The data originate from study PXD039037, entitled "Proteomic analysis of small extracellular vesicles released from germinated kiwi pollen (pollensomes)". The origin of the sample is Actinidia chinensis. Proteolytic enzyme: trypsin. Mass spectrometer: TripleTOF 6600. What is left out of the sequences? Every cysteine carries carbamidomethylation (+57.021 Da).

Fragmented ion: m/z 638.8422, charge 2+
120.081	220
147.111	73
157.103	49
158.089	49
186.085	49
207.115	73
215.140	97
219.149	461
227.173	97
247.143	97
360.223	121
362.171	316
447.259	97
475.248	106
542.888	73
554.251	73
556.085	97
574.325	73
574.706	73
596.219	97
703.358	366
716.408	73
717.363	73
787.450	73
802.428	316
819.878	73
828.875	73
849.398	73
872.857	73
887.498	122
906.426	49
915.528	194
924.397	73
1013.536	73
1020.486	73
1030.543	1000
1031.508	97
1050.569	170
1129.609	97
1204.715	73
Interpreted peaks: 147.111 y1 +K, 360.223 y3 +VN, 703.358 y6 +DEV, 802.428 y7 +V, 915.528 y8 +L, 1030.543 y9 +D, 1129.609 y10 +V, 247.143 b2 +FV, 362.171 b3 +D, 475.248 b4 +L, 574.325 b5 +V, 219.149 a2, 447.259 a4, 120.081 immonium F
Leading candidate: FVDLVDEVVNK 0.99
Matched intensity: 63% | Organism: Actinidia chinensis | Observed mass: 1275.670 Da